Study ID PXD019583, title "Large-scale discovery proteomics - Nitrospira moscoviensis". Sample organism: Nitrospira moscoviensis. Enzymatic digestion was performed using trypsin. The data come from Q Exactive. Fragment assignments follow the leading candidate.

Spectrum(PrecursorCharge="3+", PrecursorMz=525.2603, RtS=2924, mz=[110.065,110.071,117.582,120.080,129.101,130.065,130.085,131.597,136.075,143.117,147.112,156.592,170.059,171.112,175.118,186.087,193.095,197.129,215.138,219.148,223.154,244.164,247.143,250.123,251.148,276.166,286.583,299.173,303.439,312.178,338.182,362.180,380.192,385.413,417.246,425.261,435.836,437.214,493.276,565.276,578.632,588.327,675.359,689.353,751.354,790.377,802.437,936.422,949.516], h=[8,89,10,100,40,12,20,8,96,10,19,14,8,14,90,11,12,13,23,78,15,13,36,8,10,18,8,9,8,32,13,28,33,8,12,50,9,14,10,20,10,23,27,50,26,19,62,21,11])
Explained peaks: 175.118 y1 +R; 312.178 y2 +H; 156.592 y2(2+); 425.261 y3 +I; 588.327 y4 +Y; 675.359 y5 +S; 338.182 y5(2+); 790.377 y6 +D; 380.192 b3 +EIH; 493.276 b4 +I; 247.143 b4(2+); 362.180 b3-18; 215.138 a2; 143.117 internal IG-28; 171.112 internal IG; 223.154 internal IH-28; 251.148 internal IH; 110.071 imm H; 136.075 imm Y
Assignment: EIHIGYADSYIHR (very strong, 99%)
Formula: C71H104N20O21
Monoisotopic mass: 1572.7685 Da
Backbone bonds with an ion: 8 of 12
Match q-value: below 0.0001
From protein: Indoleamine 2,3-dioxygenase (NITMOv2_0702, A0A0K2G855)
Residues: 352-364
Organism: Nitrospira moscoviensis
Neutral mass: 1572.759 Da
Residues whose order the peaks leave open: E1-H3, G5-A7